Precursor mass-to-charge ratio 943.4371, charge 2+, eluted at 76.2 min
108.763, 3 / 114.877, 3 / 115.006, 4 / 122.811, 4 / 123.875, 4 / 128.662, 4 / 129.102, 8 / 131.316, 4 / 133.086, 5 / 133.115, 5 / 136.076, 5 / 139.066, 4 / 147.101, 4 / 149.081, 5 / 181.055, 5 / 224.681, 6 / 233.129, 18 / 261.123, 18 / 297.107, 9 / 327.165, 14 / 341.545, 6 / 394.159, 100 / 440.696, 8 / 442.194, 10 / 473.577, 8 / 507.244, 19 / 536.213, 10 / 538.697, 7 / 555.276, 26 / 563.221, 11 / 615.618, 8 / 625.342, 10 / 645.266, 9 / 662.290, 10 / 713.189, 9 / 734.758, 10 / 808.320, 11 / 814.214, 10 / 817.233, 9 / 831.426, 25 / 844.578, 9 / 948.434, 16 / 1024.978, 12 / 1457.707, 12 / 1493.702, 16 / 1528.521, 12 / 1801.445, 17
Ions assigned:
297.107: y2
394.159: y3
507.244: y4
948.434: y8
563.221: b5
662.290: b6
645.266: b6-17
808.320: b7-17
327.165: int PTQ
442.194: int DPTQ
136.076: immonium Y
Likeliest peptide: NGNNYVYIDPTQLPYD 90%
Modifications: none | Monoisotopic mass: 1884.8530 Da | Intensity explained: 39% | Bond coverage: 6 of 15 | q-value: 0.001

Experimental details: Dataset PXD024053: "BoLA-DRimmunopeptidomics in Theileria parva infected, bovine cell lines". Sample: Bos taurus. Protease treatment was omitted before the peptides were measured.